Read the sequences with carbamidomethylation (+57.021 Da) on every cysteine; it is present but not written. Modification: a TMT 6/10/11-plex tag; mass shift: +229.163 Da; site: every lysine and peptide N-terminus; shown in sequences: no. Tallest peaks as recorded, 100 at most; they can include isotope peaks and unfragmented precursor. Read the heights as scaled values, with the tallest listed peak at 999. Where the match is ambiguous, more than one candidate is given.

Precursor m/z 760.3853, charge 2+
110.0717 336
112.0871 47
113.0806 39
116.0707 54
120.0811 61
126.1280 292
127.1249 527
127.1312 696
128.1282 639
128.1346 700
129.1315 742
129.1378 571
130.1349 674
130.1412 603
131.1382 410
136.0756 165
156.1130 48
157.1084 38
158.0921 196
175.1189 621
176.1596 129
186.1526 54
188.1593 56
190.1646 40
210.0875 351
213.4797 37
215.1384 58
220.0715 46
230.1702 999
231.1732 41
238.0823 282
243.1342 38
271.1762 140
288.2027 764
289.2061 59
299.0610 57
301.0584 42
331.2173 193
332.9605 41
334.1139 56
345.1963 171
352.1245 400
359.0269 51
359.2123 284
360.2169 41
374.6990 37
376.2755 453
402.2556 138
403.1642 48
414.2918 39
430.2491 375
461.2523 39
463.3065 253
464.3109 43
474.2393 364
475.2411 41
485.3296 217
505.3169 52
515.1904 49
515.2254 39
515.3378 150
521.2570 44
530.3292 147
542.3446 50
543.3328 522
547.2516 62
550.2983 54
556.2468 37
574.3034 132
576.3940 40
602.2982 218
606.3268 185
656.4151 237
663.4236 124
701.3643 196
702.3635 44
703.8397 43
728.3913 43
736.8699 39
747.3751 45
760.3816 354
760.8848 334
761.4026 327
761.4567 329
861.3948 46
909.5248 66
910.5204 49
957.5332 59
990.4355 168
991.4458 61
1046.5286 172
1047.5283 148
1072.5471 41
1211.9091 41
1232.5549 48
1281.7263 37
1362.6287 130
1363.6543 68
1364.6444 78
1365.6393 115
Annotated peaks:
175.1189 y1
288.2027 y2
530.3292 y4
1046.5286 y9
359.2123 b1
474.2393 b2
602.2982 b4
701.3643 b5
861.3948 b6
990.4355 b7
1232.5549 b9
157.1084 y1-H2O
158.0921 y1-NH3
271.1762 y2-NH3
331.2173 a1
574.3034 a4
760.3816 p 2+
403.1642 int. CEL
112.0871 imm R-NH3
230.1702 intact tag
126.1280 reporter ion
127.1249 reporter ion
127.1312 reporter ion
128.1282 reporter ion
128.1346 reporter ion
129.1315 reporter ion
129.1378 reporter ion
130.1349 reporter ion
130.1412 reporter ion
131.1382 reporter ion
231.1732 intact tag isotope
289.2061 y2 isotope
360.2169 b1 isotope
475.2411 b2 isotope
702.3635 b5 isotope
760.8848 p 2+ isotope
991.4458 b7 isotope
1047.5283 y9 isotope
Suggested sequence: Q(deam)DGAVCELEIR
Confidence in the match: 99%
Modifications: deamidation on Q1
Chemical formula: C60[13C]4H107N16[15N]O23S
Theoretical neutral mass: 1518.7551 Da
Precursor error: +0.6 ppm
Explained intensity: 62%
Cleavages seen: 8 of 10
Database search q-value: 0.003
From protein: Obscurin (Obscn, A2AAJ9)
Position in protein: 4795-4805
Protein's organism: Mus musculus

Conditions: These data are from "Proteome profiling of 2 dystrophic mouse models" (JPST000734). The sample was sourced from Mus musculus. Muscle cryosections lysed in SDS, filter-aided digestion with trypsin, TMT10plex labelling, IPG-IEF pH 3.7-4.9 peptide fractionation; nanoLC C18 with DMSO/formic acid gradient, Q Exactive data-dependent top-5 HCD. Conditions of this sample: strain: C57BL/6 background; material: tibialis anterior muscle; health: mixed: healthy and Duchenne muscular dystrophy models; time: 16 weeks of age; multiplexed genotypes: wild type, mdx, mdx52 (3 mice each); fraction: IEF fraction 10. The peptides result from digestion with trypsin. Mass spectrometer Q Exactive, fragmentation HCD.